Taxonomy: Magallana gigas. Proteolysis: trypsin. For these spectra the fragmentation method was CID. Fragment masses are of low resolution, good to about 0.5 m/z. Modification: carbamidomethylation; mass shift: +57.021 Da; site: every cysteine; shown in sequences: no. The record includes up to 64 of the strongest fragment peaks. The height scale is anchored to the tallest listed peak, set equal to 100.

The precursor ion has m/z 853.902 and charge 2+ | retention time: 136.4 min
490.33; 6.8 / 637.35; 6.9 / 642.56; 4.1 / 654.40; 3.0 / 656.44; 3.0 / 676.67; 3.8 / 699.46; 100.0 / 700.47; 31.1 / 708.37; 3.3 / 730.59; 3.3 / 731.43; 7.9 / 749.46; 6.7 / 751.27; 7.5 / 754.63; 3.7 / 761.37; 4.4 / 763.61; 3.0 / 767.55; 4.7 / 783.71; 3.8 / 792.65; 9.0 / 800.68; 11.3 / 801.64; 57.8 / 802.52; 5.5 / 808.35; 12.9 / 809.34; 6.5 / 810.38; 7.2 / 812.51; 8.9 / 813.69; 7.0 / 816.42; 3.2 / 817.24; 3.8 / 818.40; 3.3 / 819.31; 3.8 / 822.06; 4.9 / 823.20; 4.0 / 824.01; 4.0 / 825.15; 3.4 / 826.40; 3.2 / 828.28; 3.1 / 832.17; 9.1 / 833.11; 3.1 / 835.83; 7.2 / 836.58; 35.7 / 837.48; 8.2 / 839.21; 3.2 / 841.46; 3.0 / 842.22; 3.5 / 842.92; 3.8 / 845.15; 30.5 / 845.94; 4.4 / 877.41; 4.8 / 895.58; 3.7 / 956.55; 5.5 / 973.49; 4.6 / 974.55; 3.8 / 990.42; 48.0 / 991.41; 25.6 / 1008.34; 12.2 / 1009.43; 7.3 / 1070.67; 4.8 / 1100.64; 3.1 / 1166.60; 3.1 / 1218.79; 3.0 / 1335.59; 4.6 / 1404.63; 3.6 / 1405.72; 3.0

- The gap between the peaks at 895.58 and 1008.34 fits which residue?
  Gap of 112.76 observed, consistent with residue mass 113.08 for leucine or isoleucine (L/I).

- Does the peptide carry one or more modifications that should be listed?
  Yes - acetylation on the N-terminus and oxidation on M1.

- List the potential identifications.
  (ac)-M(ox)NWFNGSIPDAIQR (0.98)

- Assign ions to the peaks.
  699.46 -> y6, 812.51 -> y7, 956.55 -> y9, 1070.67 -> y10, 490.33 -> b3, 637.35 -> b4, 751.27 -> b5, 808.35 -> b6, 895.58 -> b7, 1008.34 -> b8, 1404.63 -> b12, 877.41 -> b7-H2O, 990.42 -> b8-H2O, 845.15 -> precursor-H2O²⁺, 700.47 -> y6 isotope, 809.34 -> b6 isotope, 1009.43 -> b8 isotope, 1405.72 -> b12 isotope

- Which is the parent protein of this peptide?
  UBX domain-containing protein 4 (A0A8W8NE80), residues 1 to 14 (shared; other genes: 2).

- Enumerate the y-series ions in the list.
  y6, y7, y9 and y10.

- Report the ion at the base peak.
  The peak at m/z 699.46 comes from y6, that is, the last 6 residues (PDAIQR), charge 1+.

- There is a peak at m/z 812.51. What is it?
  m/z: 812.51 | Ion: y7 | Description: the last 7 residues (IPDAIQR), charge 1+